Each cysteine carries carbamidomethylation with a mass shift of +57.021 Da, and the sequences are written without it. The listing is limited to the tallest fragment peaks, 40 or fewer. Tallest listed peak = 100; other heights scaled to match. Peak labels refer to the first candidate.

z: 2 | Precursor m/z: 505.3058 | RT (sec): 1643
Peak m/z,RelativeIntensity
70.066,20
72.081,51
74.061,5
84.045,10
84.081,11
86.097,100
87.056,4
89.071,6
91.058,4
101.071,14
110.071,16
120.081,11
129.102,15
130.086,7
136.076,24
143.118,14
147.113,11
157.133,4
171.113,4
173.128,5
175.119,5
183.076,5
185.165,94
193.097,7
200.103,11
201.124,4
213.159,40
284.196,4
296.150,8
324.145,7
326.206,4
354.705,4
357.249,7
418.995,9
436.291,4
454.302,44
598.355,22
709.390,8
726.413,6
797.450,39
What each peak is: y1 +K = 147.113; y3 +PL = 357.249; y4 +P = 454.302; y6 +GS = 598.355; y7 +Q = 726.413; y8 +A = 797.450; b2 +LV = 213.159; b3 +A = 284.196; y1-H2O = 129.102; y1-NH3 = 130.086; y4-H2O = 436.291; y7-NH3 = 709.390; y7-H2O(2+) = 354.705; a2 = 185.165; internal VA-CO = 143.118; internal VA = 171.113; internal AQ = 200.103; imm. P = 70.066; imm. V = 72.081; imm. Q-NH3 = 84.045; imm. K-NH3 = 84.081; imm. L/I = 86.097; imm. Q = 101.071
Sequences that fit: {"LVAQGSPPLK": "99%"}
Calculated mass: 1008.5968 Da | Matched intensity: 81% | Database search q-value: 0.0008 | Stretches of unproven order: L1-V2, G5-S6, P8-L9

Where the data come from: The sample: material: liver. The protease used was trypsin. For these spectra the fragmentation method was HCD.